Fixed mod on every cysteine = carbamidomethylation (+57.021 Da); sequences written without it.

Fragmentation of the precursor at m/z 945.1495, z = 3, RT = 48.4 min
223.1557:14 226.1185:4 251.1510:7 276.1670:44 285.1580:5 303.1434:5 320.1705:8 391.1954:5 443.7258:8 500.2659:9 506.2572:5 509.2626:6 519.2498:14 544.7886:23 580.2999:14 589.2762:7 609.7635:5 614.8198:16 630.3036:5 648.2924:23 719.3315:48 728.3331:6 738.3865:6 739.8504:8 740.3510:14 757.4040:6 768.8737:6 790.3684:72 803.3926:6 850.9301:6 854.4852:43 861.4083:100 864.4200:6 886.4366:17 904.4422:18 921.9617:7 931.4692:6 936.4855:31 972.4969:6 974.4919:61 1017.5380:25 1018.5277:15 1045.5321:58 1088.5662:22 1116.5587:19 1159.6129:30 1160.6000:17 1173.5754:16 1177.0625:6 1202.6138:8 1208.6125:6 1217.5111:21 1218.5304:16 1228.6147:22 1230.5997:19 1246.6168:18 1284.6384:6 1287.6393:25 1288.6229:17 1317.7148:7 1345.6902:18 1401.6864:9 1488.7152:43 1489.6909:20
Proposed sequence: YRPGDITTIAASVSNGGGAALAAAEQDTR, 0.99
PTMs: none
Molecular formula: C118H193N37O44
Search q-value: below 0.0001
Protein match: D-(-)-3-hydroxybutyrate oligomer hydrolase (WJ35_07820, A0A119UVU7)
Position in protein: 297-325
Order taken from the database: Y1-R2, P3-D5, I6-T7, S12-V13, T28-R29
Peak assignments:
- 276.1670: y2
- 303.1434: b2-NH3
- 320.1705: b2
- 391.1954: y3
- 443.7258: b8-H2O++
- 500.2659: b9-H2O++
- 509.2626: b9++
- 519.2498: y4
- 544.7886: b10++
- 580.2999: b11++
- 589.2762: b5
- 614.8198: b12-H2O++
- 648.2924: y5
- 719.3315: y6
- 790.3684: y7
- 803.3926: b7
- 850.9301: b18-NH3++
- 861.4083: y8
- 864.4200: y19-H2O++
- 886.4366: b8-H2O
- 904.4422: b8
- 921.9617: b20-NH3++
- 974.4919: y9
- 1017.5380: b9
- 1045.5321: y10
- 1088.5662: b10
- 1116.5587: y11
- 1159.6129: b11
- 1173.5754: y12
- 1228.6147: b12-H2O
- 1230.5997: y13
- 1287.6393: y14
- 1317.7148: a13
- 1345.6902: b13
- 1401.6864: y15
- 1488.7152: y16

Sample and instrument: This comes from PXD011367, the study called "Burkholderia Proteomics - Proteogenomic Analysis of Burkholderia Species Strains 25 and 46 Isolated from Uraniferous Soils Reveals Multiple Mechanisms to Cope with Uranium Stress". This sample is of Burkholderia sp. H5.7(2011) origin. Conditions of this sample: strain: SRS-46; genome: SAMN08567954; material: cells; treatment: untreated (no uranium); dose: 0 µM uranium; time: 1 day; medium: 4 M medium with 0.04% yeast extract. Protein digestion was performed with trypsin. Spectra from Q Exactive.